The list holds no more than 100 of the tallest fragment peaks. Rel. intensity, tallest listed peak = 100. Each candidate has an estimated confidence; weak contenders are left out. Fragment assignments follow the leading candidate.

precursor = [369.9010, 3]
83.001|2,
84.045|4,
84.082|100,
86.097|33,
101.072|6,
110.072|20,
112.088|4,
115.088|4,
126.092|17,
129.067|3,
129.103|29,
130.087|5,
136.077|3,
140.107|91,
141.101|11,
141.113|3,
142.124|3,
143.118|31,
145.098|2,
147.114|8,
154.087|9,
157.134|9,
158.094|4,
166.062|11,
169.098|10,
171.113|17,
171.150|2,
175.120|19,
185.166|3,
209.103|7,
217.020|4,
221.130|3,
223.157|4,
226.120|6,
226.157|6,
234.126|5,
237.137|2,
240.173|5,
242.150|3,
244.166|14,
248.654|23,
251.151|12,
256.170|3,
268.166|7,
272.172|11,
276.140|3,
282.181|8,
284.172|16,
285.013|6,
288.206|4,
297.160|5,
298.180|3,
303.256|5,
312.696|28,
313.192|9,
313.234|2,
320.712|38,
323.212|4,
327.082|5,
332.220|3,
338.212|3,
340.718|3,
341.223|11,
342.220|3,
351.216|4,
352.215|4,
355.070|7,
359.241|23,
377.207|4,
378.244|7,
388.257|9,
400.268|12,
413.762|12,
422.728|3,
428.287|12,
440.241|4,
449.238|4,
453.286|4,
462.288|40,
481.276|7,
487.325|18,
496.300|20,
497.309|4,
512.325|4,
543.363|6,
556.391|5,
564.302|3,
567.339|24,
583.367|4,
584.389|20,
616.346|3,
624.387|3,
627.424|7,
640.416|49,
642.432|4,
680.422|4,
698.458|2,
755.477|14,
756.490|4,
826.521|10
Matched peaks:
| m/z | ion |
|---|---|
| 84.082 | imm. K-NH3 |
| 462.288 | y9^2 |
| 129.103 | y1-H2O |
| 244.166 | y2 |
| 755.477 | y7 |
| 413.762 | y8^2 |
| 428.287 | y3 |
| 341.223 | y6-NH3^2 |
| 826.521 | y8 |
| 157.134 | a1 |
| 147.114 | y1 |
| 282.181 | b2 |
| 378.244 | y7^2 |
| 627.424 | y5 |
| 481.276 | b5 |
| 226.157 | y2-H2O |
| 130.087 | y1-NH3 |
| 556.391 | y4 |
| 680.422 | b7 |
| 453.286 | a5 |
| 698.458 | y6 |
Best match: K[Propionyl]PAGAAKK[Propionyl]PK
How sure: very likely, 90%
Close rivals: none
Mods: propionylation on K1 and propionylation on K8 | Molecular formula: C51H90N14O13 | Error: -0.0 ppm | Explained intensity: 29% | Backbone bonds with an ion: 9 of 9 | Order taken from the database: none

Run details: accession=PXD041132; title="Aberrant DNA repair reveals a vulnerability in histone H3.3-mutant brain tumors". This one is from Homo sapiens. The sample: strain: U2OS; material: cells (histone gel bands from total extract). The proteins underwent trypsin digestion. How were the spectra acquired? On Q Exactive HF, using HCD.